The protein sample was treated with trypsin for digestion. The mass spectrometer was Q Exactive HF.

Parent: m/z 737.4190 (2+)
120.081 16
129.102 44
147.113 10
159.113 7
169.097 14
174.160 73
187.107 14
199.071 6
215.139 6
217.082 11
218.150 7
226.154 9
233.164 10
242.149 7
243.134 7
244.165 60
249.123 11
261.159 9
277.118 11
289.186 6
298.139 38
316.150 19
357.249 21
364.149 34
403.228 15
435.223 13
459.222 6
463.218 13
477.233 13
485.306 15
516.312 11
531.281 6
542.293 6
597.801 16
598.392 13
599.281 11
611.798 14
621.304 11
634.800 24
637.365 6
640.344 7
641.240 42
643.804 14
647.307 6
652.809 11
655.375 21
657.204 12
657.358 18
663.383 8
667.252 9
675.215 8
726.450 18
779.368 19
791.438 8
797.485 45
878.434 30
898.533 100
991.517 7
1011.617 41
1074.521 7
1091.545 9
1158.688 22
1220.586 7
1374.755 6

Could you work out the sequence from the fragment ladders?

Precursor m/z 737.4190, charge 2+, neutral mass 1472.823 Da.

In the y series, reading runs from the C-terminus and begins at water plus a proton (19.018):
y1 147.113: +128.095 = K
y2 244.165: +97.052 = P
y3 357.249: +113.084 = L/I
y4 485.306: +128.057 = Q
y5 598.392: +113.086 = L/I
y6 726.450: +128.058 = Q
y7 797.485: +71.035 = A
y8 898.533: +101.048 = T
y9 1011.617: +113.084 = L/I
y10 1158.688: +147.071 = F
y12 1374.755: +216.067 = a gap that fits D + T, or E + S (order open)
Taking the last y ion from MH+ leaves 99.08 = V

b ions, from the N-terminus, starting at a proton (1.007):
b2 187.107: +186.100 = a gap that fits S + V (order open)
b3 316.150: +129.043 = E
b4 463.218: +147.068 = F

b 187.107 plus y 1374.755 differs from the neutral mass plus two protons by 87.02 = S

The peptide comes out as VSEFLTAQLQLPK, calculated mass 1472.824 Da. The mass differences alone cannot distinguish L from I.

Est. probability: 99%
Peaks accounted for: 147.113 (y1), 244.165 (y2), 357.249 (y3), 485.306 (y4), 598.392 (y5), 726.450 (y6), 797.485 (y7), 898.533 (y8), 1011.617 (y9), 1158.688 (y10), 1374.755 (y12), 187.107 (b2), 316.150 (b3), 463.218 (b4), 129.102 (y1-H2O), 226.154 (y2-H2O), 169.097 (b2-H2O), 298.139 (b3-H2O), 159.113 (a2), 435.223 (a4), 199.071 (int. SE-H2O), 215.139 (int. LT), 217.082 (int. SE), 233.164 (int. FL-CO), 242.149 (int. QL), 249.123 (int. EF-CO), 261.159 (int. FL), 277.118 (int. EF), 364.149 (int. SEF), 477.233 (int. SEFL), 120.081 (imm(F))